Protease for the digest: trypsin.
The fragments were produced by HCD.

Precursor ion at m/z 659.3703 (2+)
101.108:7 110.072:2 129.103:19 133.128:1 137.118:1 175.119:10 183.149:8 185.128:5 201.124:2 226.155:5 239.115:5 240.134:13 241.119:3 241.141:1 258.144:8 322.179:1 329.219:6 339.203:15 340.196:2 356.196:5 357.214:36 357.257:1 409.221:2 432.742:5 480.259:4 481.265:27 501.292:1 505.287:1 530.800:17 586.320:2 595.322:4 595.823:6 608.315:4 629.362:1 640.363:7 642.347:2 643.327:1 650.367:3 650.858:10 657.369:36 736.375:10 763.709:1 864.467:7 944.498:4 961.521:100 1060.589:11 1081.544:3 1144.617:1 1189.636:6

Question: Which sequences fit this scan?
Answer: KEVPKQQAAYR
Match confidence: 99%
Also possible: none

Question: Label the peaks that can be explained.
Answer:
y8 961.521
b3 357.214
y8(2+) 481.265
y9(2+) 530.800
b3-18 339.203
b2-18 240.134
y9 1060.589
y1 175.119
y6 736.375
prec-17(2+) 650.858
b2 258.144
y7 864.467
a1 101.108
y10 1189.636
a3 329.219
int(PK) 226.155
y7(2+) 432.742
y8-17 944.498
y5 608.315
y10(2+) 595.322
y4 480.259
b2-17 241.119
prec-18(2+) 650.367
y3 409.221
y10-18(2+) 586.320

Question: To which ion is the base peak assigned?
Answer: At m/z 961.521: y8, corresponding to the last 8 residues (PKQQAAYR), charge 1+.